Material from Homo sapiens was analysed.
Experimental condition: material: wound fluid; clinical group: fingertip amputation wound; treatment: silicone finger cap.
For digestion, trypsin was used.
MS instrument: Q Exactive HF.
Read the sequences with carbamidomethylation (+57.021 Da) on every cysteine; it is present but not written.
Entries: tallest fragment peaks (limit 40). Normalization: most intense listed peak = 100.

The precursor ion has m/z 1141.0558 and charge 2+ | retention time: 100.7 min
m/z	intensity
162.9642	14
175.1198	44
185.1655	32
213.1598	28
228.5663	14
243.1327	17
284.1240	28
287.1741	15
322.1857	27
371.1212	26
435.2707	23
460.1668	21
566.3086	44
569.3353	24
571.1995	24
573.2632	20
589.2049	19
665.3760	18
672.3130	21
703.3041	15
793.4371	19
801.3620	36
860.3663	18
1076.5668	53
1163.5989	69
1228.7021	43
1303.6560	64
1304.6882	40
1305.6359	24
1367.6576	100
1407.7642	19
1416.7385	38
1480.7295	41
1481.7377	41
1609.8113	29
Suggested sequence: IVEGSDAEIGM[+15.9949]SPWQVMLFR, very high
Chemical formula: C101H157N25O31S2
Calculated mass: 2280.0919 Da
Bond coverage: 12 of 19
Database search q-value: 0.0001
Protein match: Prothrombin (F2, P00734)
Fragment ions:
162.9642	14	unassigned
175.1198	44	y1
185.1655	32	a2
213.1598	28	b2
228.5663	14	unassigned
243.1327	17	int EI
284.1240	28	unassigned
287.1741	15	unassigned
322.1857	27	y2
371.1212	26	unassigned
435.2707	23	y3
460.1668	21	unassigned
566.3086	44	y4
569.3353	24	unassigned
571.1995	24	unassigned
573.2632	20	unassigned
589.2049	19	unassigned
665.3760	18	y5
672.3130	21	b7
703.3041	15	unassigned
793.4371	19	y6
801.3620	36	b8
860.3663	18	unassigned
1076.5668	53	y8
1163.5989	69	y9
1228.7021	43	unassigned
1303.6560	64	y11-64
1304.6882	40	unassigned
1305.6359	24	unassigned
1367.6576	100	y11
1407.7642	19	unassigned
1416.7385	38	y12-64
1480.7295	41	y12
1481.7377	41	y12+i
1609.8113	29	unassigned